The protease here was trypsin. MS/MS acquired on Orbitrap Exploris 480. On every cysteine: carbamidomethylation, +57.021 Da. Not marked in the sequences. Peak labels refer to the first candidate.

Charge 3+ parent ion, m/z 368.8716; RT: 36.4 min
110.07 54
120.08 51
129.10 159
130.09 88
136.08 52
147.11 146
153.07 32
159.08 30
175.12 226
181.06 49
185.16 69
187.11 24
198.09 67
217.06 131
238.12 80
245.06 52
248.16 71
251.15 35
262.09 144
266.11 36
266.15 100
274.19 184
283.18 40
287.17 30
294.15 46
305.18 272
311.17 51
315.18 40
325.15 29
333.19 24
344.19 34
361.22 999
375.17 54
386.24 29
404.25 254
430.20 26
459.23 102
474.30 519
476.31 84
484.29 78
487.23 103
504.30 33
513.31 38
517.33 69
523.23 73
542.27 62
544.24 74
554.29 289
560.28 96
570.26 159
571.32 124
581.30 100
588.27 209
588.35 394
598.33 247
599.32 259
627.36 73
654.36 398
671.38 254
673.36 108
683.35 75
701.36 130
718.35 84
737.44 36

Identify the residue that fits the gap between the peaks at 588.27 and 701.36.
Here the gap is 113.09, a match for leucine or isoleucine (L/I) with its residue mass of 113.08.

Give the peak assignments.
y(1)-H2O at 129.10 | y(1)-NH3 at 130.09 | y(1) at 147.11 | y(2) at 248.16 | y(3)-H2O at 287.17 | y(3) at 305.18 | internal RGT at 315.18 | y(4)-H2O at 386.24 | y(4) at 404.25 | b(4) at 430.20 | a(5) at 459.23 | b(5) at 487.23 | y(5) at 517.33 | a(6) at 560.28 | b(6)-H2O at 570.26 | b(6) at 588.27 | a(7) at 673.36 | b(7)-H2O at 683.35 | b(7) at 701.36

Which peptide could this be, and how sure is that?
DRGTGTLVGTK, 99%

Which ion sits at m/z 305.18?
That's y(3) at m/z 305.18, in other words the last 3 residues (GTK), charge 1+.